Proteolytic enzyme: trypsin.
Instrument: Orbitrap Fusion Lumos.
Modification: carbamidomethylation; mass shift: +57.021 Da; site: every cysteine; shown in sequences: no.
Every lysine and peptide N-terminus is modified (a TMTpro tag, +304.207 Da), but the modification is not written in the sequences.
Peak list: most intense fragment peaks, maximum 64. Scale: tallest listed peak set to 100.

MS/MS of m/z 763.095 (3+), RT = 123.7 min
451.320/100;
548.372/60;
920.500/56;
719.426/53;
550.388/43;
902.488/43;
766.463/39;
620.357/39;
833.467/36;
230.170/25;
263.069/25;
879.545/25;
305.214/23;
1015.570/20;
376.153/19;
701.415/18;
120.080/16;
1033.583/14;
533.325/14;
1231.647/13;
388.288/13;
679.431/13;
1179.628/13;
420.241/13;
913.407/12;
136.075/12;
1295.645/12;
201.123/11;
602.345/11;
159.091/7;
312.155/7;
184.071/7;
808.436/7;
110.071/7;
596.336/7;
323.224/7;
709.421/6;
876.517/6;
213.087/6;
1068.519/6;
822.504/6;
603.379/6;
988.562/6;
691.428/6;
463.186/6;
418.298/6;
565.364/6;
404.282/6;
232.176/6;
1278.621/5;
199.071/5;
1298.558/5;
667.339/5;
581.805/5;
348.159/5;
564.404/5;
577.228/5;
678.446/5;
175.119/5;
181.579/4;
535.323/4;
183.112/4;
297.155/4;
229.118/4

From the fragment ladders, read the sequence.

For the precursor at m/z 763.095 in charge state 3+, the neutral mass is 2286.263 Da.

The y series goes from the C-terminus, and its starting value is water plus a proton (19.018):
y1 451.320: +432.302 = K(+304.21)
y2 550.388: +99.068 = V
y3 679.431: +129.043 = E
y4 766.463: +87.032 = S
y5 879.545: +113.082 = L/I
From the last y ion up to MH+: 1407.73 = residues left unassigned

Here is the b series, read from the N-terminus and starting from a proton (1.007):
b1 420.241: +419.234 = D with the terminal +304.21
b2 533.325: +113.084 = L/I
b3 620.357: +87.032 = S
b4 719.426: +99.069 = V
b5 833.467: +114.041 = N
b6 920.500: +87.033 = S
b7 1033.583: +113.083 = L/I
b9 1295.645: +262.062 = a mass that would fit D + M(+15.99), or M + M

b 1295.645 plus y 879.545 differs from the neutral mass plus two protons by 113.09 = L/I

So far the sequence reads DLSVNSL{262.062}LLSEVK, with masses in place of the unread parts. I and L are not distinguished.

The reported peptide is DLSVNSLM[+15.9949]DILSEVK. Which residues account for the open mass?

The gap of 262.062 is M[+15.9949]D, calculated 262.062.
Peptide mass: 2286.264 Da (calculated).

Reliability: high, 99%
Annotated peaks: 183.112 -> int(LS-H2O) | 201.123 -> int(LS) | 229.118 -> int(DI) | 263.069 -> int(M[+15.9949]D) | 305.214 -> cleaved tag | 348.159 -> int(SLM[+15.9949]) | 376.153 -> int(LM[+15.9949]D) | 420.241 -> b(1) | 451.320 -> y(1) | 463.186 -> int(SLM[+15.9949]D) | 533.325 -> b(2) | 550.388 -> y(2) | 602.345 -> b(3)-H2O | 620.357 -> b(3) | 679.431 -> y(3) | 691.428 -> a(4) | 701.415 -> b(4)-H2O | 719.426 -> b(4) | 766.463 -> y(4) | 833.467 -> b(5) | 879.545 -> y(5) | 902.488 -> b(6)-H2O | 920.500 -> b(6) | 1015.570 -> b(7)-H2O | 1033.583 -> b(7) | 1231.647 -> b(9)-CH4SO | 1278.621 -> b(9)-NH3 | 1295.645 -> b(9)